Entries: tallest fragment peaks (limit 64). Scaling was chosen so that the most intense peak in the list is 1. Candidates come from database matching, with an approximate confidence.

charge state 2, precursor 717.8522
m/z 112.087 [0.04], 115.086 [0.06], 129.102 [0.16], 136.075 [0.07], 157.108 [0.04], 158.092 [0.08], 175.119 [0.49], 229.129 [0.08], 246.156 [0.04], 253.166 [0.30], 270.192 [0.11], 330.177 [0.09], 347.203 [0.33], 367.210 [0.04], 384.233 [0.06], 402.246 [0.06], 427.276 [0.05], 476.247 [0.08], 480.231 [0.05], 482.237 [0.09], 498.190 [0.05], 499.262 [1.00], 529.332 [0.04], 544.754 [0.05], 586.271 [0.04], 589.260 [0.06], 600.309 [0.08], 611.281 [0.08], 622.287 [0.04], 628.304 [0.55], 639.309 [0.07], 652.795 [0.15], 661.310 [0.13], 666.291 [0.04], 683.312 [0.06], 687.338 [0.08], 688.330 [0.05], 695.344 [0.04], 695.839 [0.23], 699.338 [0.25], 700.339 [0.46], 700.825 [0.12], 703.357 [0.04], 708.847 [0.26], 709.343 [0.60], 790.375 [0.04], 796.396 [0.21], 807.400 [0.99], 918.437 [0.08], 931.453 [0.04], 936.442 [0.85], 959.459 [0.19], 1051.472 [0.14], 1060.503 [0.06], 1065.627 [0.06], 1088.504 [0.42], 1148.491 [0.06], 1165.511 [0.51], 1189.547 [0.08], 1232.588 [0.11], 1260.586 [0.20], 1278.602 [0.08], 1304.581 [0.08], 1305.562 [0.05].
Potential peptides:
1) IRNDEPAYETAR, near certain
Modifications: none; Formula: C60H95N19O22; Precursor mass error: -0.0 ppm; Bonds covered: 10 of 11; Source protein: AMP nucleosidase (Amuc_1504, B2UL52); Location: 84-95; Neutral mass: 1433.690 Da
Peaks accounted for: 499.262 b4 | 807.400 y7 | 936.442 y8 | 709.343 p-NH3(2+) | 628.304 b5 | 1165.511 y10 | 175.119 y1 | 1088.504 b9 | 347.203 y3 | 253.166 b2-NH3 | 708.847 p-H2O(2+) | 796.396 b7 | 1260.586 b11 | 959.459 b8 | 652.795 y11-NH3(2+) | 1051.472 y9 | 661.310 y11(2+) | 1232.588 a11 | 270.192 b2 | 482.237 b4-NH3 | 330.177 y3-NH3 | 1304.581 y11-NH3 | 918.437 y8-H2O | 1189.547 b10 | 476.247 y4 | 611.281 b5-NH3 | 158.092 y1-NH3 | 600.309 a5 | 229.129 y2-NH3 | 136.075 Imm-Y | 639.309 y5 | 1060.503 a9 | 1148.491 y10-NH3 | 384.233 b3 | 480.231 b8(2+) | 544.754 b9(2+) | 790.375 y7-NH3 | 157.108 y1-H2O | 112.087 Imm-R-NH3 | 246.156 y2 | 622.287 y5-NH3 | 586.271 b10-H2O(2+) | 367.210 b3-NH3

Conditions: The sample material stems from Akkermansia muciniphila ATCC BAA-835. enzyme=trypsin. Spectra were acquired by HCD fragmentation; the instrument was Orbitrap Exploris 480.